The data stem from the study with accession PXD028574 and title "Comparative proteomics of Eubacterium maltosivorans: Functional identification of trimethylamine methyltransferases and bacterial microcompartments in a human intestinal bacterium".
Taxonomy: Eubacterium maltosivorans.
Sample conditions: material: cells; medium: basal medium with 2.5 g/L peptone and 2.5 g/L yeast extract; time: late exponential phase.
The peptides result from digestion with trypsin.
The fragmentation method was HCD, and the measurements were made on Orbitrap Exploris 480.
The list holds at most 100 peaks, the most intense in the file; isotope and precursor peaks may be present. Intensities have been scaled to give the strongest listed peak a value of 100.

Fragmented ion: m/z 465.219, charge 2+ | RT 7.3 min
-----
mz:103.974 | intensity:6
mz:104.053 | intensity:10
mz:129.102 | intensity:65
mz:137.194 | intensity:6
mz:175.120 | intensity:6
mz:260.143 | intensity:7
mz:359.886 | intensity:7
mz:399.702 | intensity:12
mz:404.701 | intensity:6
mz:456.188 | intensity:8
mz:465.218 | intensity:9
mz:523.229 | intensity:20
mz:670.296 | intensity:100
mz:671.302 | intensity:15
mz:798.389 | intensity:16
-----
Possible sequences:
- MKFSC(+71.04)SR, probability 70%
- another sequence or form, probability 30%
Interpreted peaks: 175.120: y1; 523.229: y4; 670.296: y5; 798.389: y6; 399.702: y6^2+; 260.143: b2; 465.218: parent^2+; 104.053: immonium M; 671.302: y5 13C